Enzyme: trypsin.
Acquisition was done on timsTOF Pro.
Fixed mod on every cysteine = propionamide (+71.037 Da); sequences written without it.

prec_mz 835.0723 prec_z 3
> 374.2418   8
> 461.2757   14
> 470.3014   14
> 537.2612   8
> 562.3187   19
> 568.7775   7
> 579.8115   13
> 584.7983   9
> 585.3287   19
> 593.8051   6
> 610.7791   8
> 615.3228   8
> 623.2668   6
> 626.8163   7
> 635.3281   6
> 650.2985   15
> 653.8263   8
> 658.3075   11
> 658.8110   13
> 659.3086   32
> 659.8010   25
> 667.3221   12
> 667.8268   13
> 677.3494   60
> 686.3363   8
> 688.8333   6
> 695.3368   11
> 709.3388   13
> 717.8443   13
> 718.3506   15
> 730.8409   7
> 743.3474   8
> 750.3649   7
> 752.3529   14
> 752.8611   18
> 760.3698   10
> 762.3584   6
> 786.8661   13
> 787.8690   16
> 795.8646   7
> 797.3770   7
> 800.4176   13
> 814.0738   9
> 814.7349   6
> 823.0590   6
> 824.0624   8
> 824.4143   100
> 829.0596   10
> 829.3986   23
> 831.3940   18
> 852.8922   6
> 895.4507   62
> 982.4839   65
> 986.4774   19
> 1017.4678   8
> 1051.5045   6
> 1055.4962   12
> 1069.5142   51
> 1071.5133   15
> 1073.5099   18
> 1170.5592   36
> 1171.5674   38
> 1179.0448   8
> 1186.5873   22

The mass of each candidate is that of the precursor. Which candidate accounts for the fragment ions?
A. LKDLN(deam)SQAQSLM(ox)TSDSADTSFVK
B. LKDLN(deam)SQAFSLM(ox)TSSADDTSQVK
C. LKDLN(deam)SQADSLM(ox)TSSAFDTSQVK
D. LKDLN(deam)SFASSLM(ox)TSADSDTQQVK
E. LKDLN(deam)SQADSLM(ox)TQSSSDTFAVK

LKDLN(deam)SQADSLM(ox)TSSAFDTSQVK, listed as C. Tally of matched b and y ions: 6 for A, 10 for B, 22 for C, 5 for D and 15 for E.

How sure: 95%
Peaks accounted for: y3 +QVK 374.24 | y4 +S 461.28 | y5 +T 562.32 | y6 +D 677.35 | y7 +F 824.41 | y8 +A 895.45 | y9 +S 982.48 | y10 +S 1069.51 | y11 +T 1170.56 | y12^2 +M(ox) 659.31 | y19^2 1017.47 | y22^3 +KDL 797.38 | b4 470.30 | b5 +N(deam) 585.33 | b7 +SQ 800.42 | b9 +AD 986.48 | b10 +S 1073.51 | b10^2 537.26 | b11 +L 1186.59 | b11^2 593.81 | b12^2 +M(ox) 667.32 | b13^2 +T 717.84 | b22^2 1179.04 | y10-H2O 1051.50 | y12-H2O^2 650.30 | y14-H2O^2 750.36 | b10-H2O 1055.50 | b11-H2O^2 584.80 | b12-H2O^2 658.31 | b12-NH3^2 658.81 | b13-NH3^2 709.34 | b14-H2O^2 752.35 | b15-H2O^2 795.86 | b16-H2O^2 831.39 | precursor-H2O^3 829.06 | precursor-NH3^3 829.40 | b12^2 iso1 667.83 | b13^2 iso1 718.35 | b14-H2O^2 iso1 752.86 | y11 iso1 1171.57